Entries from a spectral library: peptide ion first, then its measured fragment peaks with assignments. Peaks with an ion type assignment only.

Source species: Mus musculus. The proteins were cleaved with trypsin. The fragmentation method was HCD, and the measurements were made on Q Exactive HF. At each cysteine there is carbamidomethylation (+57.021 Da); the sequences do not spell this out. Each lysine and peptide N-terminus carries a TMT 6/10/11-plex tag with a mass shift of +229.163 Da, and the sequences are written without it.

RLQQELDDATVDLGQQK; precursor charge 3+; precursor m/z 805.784
230.170 = 100 [intact tag]
376.276 = 82 [y1+]
386.272 = 5 [b1+]
487.308 = 20 [y2-NH3+]
504.335 = 35 [y2+]
556.818 = 9 [b7++]
610.387 = 19 [b3-NH3+]
614.331 = 47 [b8++]
614.832 = 51 [b8++ iso1]
632.393 = 15 [y3+]
689.415 = 65 [y4+]
802.499 = 11 [y5+]
867.486 = 8 [b5-NH3+]
917.524 = 20 [y6+]
1112.628 = 6 [b7+]
1227.652 = 17 [b8+]
1228.653 = 22 [b8+ iso1]
1298.694 = 7 [b9+]
Chance of being right: 99%